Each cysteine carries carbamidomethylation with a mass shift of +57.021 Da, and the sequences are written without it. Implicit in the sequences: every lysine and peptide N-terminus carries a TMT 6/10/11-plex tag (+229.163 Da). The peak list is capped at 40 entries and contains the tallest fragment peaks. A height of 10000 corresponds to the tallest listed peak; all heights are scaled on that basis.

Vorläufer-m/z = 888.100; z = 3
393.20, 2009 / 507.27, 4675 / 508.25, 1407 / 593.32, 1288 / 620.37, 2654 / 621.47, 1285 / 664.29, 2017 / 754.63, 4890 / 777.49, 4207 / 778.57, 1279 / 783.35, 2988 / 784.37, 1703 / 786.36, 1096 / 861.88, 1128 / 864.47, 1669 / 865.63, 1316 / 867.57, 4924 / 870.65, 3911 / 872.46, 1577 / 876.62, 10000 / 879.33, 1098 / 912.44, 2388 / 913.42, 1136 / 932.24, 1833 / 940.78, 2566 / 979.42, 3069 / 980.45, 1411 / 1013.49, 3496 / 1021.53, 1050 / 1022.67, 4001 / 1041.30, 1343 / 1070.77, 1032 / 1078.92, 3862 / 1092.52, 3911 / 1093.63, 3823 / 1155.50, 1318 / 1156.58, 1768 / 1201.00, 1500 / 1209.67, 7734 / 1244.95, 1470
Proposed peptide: YSIALSDIGDNENEEYLNFAR 99%
Theoretical neutral mass: 2661.2761 Da
Matched intensity: 47%
Bonds covered: 11 of 20
Source protein: NADPH oxidase 2 (Cybb, Q61093)
Residues: 137-157
Residues the ladder does not order: Y1-I3, I8-E12, N13-E14, N18-A20
What each peak is:
| m/z | ion |
|---|---|
| 507.27 | y4 |
| 620.37 | y5 |
| 783.35 | y6 |
| 912.44 | y7 |
| 1155.50 | y9 |
| 593.32 | b3 |
| 664.29 | b4 |
| 777.49 | b5 |
| 864.47 | b6 |
| 979.42 | b7 |
| 754.63 | b12^2 |
| 940.78 | b15^2 |
| 1078.92 | b17^2 |
| 1244.95 | b20^2 |
| 393.20 | y3 or b1 |
| 508.25 | y4 M+1 |
| 621.47 | y5 M+1 |
| 778.57 | b5 M+1 |
| 784.37 | y6 M+1 |
| 913.42 | y7 M+1 |
| 980.45 | b7 M+1 |

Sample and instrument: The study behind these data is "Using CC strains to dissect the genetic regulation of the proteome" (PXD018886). Species: Mus musculus. Liver proteomes from male and female mice of 58 Collaborative Cross inbred strains were profiled to study genetic and sex regulation of protein abundance and map protein QTLs. Samples were multiplexed in twelve TMT11plex sets with a pooled reference channel, each fractionated before LC-MS/MS. Sample conditions: material: liver; strain: Collaborative Cross inbred strains (mixed); mixed: 10 Collaborative Cross mice of both sexes plus pooled reference channel. The enzyme used for digestion was trypsin. The measurements used Orbitrap Fusion Lumos as the mass spectrometer and CID for fragmentation. Expect fragment mass errors of up to 0.5 m/z.